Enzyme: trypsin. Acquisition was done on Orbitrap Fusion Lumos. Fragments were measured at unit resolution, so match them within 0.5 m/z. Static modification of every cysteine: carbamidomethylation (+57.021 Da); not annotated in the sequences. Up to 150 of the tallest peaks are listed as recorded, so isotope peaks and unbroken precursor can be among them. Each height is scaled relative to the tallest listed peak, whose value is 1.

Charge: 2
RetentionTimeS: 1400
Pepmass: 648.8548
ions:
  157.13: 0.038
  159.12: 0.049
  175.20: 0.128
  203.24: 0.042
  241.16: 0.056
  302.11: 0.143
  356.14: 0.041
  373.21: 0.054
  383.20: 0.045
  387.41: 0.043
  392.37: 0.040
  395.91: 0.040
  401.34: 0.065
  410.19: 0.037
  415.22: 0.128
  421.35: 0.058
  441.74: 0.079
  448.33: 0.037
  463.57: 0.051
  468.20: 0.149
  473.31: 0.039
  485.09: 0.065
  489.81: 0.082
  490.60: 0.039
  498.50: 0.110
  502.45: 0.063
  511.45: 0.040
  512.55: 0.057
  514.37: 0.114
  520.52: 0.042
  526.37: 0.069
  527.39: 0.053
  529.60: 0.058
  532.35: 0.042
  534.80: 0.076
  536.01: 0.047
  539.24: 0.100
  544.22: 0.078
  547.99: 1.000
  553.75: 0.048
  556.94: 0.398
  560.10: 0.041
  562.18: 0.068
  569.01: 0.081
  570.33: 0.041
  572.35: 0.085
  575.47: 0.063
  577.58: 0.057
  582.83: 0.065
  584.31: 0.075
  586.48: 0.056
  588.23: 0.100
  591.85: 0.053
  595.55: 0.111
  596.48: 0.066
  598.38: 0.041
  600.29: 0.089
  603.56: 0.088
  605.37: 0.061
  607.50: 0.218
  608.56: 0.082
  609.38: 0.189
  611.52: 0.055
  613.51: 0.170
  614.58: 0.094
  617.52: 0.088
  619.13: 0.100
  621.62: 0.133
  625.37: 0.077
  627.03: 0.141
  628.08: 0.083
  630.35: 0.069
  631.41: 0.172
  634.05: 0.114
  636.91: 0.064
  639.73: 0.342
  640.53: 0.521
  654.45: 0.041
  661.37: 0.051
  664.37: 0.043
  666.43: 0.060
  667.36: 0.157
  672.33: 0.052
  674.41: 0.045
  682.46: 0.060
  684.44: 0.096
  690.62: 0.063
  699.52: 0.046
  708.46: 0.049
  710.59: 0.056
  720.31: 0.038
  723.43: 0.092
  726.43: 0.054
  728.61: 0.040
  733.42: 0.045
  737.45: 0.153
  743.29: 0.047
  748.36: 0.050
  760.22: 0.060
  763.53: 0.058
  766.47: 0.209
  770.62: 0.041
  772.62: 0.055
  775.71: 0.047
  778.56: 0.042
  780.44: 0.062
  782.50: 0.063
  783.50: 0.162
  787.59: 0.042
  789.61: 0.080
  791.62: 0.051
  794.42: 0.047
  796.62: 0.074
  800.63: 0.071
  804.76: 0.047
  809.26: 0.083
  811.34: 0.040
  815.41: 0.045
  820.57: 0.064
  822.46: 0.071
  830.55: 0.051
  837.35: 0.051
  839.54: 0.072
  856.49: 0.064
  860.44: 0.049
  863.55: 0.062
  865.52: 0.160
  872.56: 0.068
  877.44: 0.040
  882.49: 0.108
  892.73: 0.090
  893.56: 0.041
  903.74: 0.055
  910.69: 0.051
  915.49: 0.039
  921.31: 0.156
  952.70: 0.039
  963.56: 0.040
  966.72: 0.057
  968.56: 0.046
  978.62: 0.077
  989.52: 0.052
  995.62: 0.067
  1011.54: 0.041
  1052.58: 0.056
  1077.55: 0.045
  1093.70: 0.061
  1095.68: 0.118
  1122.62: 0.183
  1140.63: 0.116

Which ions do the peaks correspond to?
175.20 y1 +R, 468.20 y3 +HR, 684.44 y5 +SE, 783.50 y6 +V, 882.49 y7 +V, 995.62 y8 +L, 498.50 y8²⁺, 547.99 y9²⁺ +V, 302.11 b3 +SDV, 415.22 b4 +L, 514.37 b5 +V, 613.51 b6 +V, 1122.62 b10, 157.13 y1-H2O, 666.43 y5-H2O, 667.36 y5-NH3, 766.47 y6-NH3, 865.52 y7-NH3, 978.62 y8-NH3, 682.46 b7-H2O, 639.73 p-H2O²⁺

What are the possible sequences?
SDVLVVSEHRR
Estimated probability: 99%

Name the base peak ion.
m/z 547.99: y9²⁺, the last 9 residues (VLVVSEHRR), charge 2+.

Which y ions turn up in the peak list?
y1, y3, y5, y6, y7, y8 and y9.

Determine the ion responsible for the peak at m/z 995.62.
Ion y8 is the peak at m/z 995.62: the last 8 residues (LVVSEHRR), charge 1+.

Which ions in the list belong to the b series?
b3, b4, b5, b6 and b10.